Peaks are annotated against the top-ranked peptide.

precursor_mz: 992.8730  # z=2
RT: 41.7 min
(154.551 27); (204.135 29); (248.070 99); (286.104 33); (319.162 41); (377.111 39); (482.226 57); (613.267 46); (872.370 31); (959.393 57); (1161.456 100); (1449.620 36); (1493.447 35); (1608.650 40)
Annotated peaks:
| m/z | ion |
|---|---|
| 204.135 | y2 +GK |
| 319.162 | y3 +D |
| 482.226 | y4 +Y |
| 613.267 | y5 +M |
| 872.370 | y7 +C[Carbamidomethyl]V |
| 959.393 | y8 +S |
| 1161.456 | y10 +SD |
| 1608.650 | y14 |
| 248.070 | b2 +SC[Carbamidomethyl] |
| 377.111 | b3 +E |
Suggested sequence: SC[Carbamidomethyl]EC[Carbamidomethyl]SSLSDSC[Carbamidomethyl]VMYDGK (very high)
Formula: C76H121N21O33S4
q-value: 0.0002
Protein match: Tetraspanin (TSPAN8, A0A8C0S7T2)
Location: 171-187
Protein's organism: Canis lupus
Observed mass: 1983.731 Da
Residues the ladder does not order: S1-C2, C4-L7, S8-D9, C11-V12, G16-K17

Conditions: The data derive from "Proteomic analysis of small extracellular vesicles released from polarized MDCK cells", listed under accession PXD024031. Organism: Canis lupus familiaris. Sample details: strain: MDCK; material: small extracellular vesicles (100,000 g pellet) from conditioned medium; medium: culture medium without fetal bovine serum. The digestion used trypsin. Acquired on Q Exactive.